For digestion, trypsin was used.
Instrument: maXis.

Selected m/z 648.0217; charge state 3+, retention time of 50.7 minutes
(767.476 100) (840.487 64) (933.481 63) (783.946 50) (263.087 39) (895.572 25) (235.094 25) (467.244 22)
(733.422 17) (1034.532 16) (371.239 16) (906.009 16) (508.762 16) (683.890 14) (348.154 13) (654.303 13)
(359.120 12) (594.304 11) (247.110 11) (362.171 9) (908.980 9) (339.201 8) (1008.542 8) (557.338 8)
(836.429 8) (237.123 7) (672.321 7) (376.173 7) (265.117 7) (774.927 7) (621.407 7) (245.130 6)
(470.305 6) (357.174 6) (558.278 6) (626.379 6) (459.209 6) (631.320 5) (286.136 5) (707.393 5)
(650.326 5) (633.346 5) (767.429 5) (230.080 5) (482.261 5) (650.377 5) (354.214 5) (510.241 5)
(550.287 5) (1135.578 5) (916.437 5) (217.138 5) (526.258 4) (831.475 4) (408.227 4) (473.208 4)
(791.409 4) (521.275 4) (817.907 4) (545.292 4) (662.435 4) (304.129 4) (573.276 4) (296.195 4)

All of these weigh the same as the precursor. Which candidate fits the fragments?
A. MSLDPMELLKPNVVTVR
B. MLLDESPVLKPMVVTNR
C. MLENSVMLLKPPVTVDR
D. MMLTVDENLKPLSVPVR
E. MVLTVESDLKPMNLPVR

Pick D, MMLTVDENLKPLSVPVR. The b and y ion matches total 1 for A, 2 for B, 2 for C, 13 for D and 2 for E.

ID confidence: 0.99
Fragment ions: 217.138 -> internal ML-CO; 235.094 -> a2; 245.130 -> internal ML; 263.087 -> b2; 296.195 -> internal VPV; 354.214 -> y3-NH3; 357.174 -> internal ENL; 359.120 -> internal DEN; 371.239 -> y3; 376.173 -> b3; 459.209 -> b4-H2O; 470.305 -> y4; 557.338 -> y5; 558.278 -> b5-H2O; 626.379 -> y11^2; 683.890 -> y12^2; 733.422 -> y13^2; 767.476 -> y7; 783.946 -> y14^2; 831.475 -> y15-H2O^2; 840.487 -> y15^2; 895.572 -> y8; 906.009 -> y16^2